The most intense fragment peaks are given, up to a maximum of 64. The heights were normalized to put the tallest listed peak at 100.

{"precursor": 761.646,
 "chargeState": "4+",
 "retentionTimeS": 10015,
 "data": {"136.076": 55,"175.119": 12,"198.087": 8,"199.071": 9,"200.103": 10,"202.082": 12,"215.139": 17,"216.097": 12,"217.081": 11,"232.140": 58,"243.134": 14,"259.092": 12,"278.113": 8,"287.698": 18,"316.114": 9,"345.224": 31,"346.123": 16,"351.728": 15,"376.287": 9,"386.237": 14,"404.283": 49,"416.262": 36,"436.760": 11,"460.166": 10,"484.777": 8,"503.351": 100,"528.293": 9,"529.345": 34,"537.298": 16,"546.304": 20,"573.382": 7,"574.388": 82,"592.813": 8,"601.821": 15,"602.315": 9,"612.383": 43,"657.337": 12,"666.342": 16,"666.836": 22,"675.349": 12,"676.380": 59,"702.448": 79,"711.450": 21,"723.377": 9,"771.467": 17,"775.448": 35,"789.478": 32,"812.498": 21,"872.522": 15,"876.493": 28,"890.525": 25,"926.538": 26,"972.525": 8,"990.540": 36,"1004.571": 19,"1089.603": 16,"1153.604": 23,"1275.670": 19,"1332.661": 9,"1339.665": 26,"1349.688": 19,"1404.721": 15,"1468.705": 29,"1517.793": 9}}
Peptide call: (+304.21)-VVAQSTNSEEIIEGEYNTVM(+15.99)LAIGR - 0.99
Formula: C124[13C]7H216N32[15N]2O46S; Calculated mass: 3042.5504 Da; Explained intensity: 84%; Bond coverage: 20 of 24; Protein: Thioredoxin reductase 1, cytoplasmic (TXNRD1, Q16881); Protein positions: 419-443; Protein's organism: Homo sapiens
Identified fragments: imm. Y (136.076); y1 (175.119); int QS-H2O (198.087); int SE-H2O (199.071); int AQ (200.103); int NS (202.082); int EI-CO (215.139); int QS (216.097); int SE (217.081); y2 (232.140); int EI (243.134); int EE (259.092); int YN (278.113); int EGE (316.114); y3 (345.224); int SEE (346.123); a1 (376.287); b1 (404.283); y4 (416.262); int NSEE (460.166); b2 (503.351); y5 (529.345); b3 (574.388); y6-CH4SO (612.383); y6 (676.380); b4 (702.448); y7-CH4SO (711.450); b5-H2O (771.467); y7 (775.448); b5 (789.478); y8-CH4SO (812.498); b6-H2O (872.522); y8 (876.493); b6 (890.525); y9-CH4SO (926.538); y9-H2O (972.525); y9 (990.540); b7 (1004.571); y10-CH4SO (1089.603); y10 (1153.604); y12-CH4SO (1275.670); b10-NH3 (1332.661); y12 (1339.665); b10 (1349.688); y13 (1468.705); y14-CH4SO (1517.793)

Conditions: The sample under study is from Homo sapiens. Sample details: run type: fraction series; extract: Fe-NTA phosphopeptide enrichment; fraction: 1. The digest was prepared with trypsin. The mass spectrometer used was Orbitrap Ascend, with HCD as the fragmentation method.